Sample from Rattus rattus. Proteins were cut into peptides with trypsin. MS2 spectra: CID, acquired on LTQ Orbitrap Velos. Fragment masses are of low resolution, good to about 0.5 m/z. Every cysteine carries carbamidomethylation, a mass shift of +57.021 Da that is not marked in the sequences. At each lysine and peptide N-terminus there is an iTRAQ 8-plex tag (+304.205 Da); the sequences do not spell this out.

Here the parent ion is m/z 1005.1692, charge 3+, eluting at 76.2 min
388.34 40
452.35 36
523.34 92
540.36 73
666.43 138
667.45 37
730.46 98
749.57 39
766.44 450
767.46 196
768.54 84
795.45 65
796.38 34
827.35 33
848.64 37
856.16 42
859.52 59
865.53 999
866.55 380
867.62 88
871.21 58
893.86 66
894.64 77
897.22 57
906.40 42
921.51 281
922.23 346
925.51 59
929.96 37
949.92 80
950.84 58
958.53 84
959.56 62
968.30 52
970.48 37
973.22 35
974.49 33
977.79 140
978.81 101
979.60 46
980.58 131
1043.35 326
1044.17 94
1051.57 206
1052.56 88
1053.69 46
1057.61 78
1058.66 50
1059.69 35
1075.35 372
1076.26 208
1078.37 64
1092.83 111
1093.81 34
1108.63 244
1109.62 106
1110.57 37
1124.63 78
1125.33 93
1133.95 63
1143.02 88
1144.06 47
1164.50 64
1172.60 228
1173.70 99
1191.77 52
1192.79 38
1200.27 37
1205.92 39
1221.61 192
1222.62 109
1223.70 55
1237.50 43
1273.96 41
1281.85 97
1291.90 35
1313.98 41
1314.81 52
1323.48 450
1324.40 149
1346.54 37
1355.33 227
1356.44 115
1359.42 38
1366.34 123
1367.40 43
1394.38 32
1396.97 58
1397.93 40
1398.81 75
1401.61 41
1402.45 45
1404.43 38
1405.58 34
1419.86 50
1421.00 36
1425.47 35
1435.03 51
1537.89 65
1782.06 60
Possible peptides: {"M(ox)YDEVVDTSKGIADVPEW(diox)FR": 0.90}
Modifications: oxidation on M1 and dioxidation on W18 | Elemental formula: C120[13C]14H205N31[15N]2O43S | Mass error: -4.7 ppm | Bonds covered: 15 of 19 | Residues whose order the peaks leave open: S9-K10, P16-E17, W18-R20
Identified fragments: b1 = 452.35, y3-17 = 523.34, y3 = 540.36, b3 = 730.46, y5 = 766.44, y5 iso1 = 767.46, b4 = 859.52, y6 = 865.53, y6 iso1 = 866.55, y12^2 = 871.21, b10^2 = 897.22, y13^2 = 921.51, b11^2 = 925.51, b5 = 958.53, b5 iso1 = 959.56, y7 = 980.58, y8 = 1051.57, y8 iso1 = 1052.56, b6 = 1057.61, b6 iso1 = 1058.66, b14^2 = 1075.35, y16^2 = 1078.37, b15^2 = 1124.63, y17^2 = 1143.02, b7 = 1172.60, b7 iso1 = 1173.70, y18^2 = 1200.27, y10 = 1221.61, y10 iso1 = 1222.62, y19^2 = 1281.85